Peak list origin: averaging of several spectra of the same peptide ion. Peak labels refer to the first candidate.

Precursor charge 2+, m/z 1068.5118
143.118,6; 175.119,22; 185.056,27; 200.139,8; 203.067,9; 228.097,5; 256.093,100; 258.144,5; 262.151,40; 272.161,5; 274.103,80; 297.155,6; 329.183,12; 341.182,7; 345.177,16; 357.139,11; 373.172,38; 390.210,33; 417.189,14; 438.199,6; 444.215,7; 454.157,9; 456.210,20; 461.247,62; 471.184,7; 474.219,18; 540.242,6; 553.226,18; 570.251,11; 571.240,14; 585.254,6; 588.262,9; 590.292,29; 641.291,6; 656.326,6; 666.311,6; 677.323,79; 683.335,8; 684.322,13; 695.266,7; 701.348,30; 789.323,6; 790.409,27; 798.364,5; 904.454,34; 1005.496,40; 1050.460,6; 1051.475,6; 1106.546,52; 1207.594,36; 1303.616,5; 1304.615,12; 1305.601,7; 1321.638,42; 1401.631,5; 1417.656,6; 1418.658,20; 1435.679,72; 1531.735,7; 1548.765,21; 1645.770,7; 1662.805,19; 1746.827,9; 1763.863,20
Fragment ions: b3-H2O 256.093 | b3 274.103 | y6 677.323 | y13 1435.679 | y4 461.247 | y10 1106.546 | y12 1321.638 | y9 1005.496 | y2 262.151 | b4 373.172 | y11 1207.594 | y8 904.454 | y3 390.210 | b7 701.348 | y5 590.292 | b2-H2O 185.056 | y7 790.409 | y1 175.119 | y14 1548.765 | y13-NH3 1418.658 | y16 1763.863 | b5-H2O 456.210 | y15 1662.805 | b5 474.219 | a4 345.177 | b6-NH3 571.240 | b7-NH3 684.322 | internal-TNL 329.183 | y12-NH3 1304.615 | b6-H2O 570.251 | b17 1746.827 | b2 203.067 | b6 588.262 | b7-H2O 683.335 | y15-NH3 1645.770 | internal-NLSE 444.215 | y12-NH3 M+1 1305.601 | y14-NH3 1531.735 | y12-H2O 1303.616 | b8-NH3 798.364 | internal-SAV 258.144 | internal-AVT 272.161
Interpretation: DSAVTNLNNTTTNLSEAQSR (prob. 99%)
Modifications: none; Chemical formula: C84H142N28O37; Cleavages seen: 18 of 19; Species: Escherichia coli

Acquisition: Source organism: Escherichia coli. Precursor fragmentation: HCD.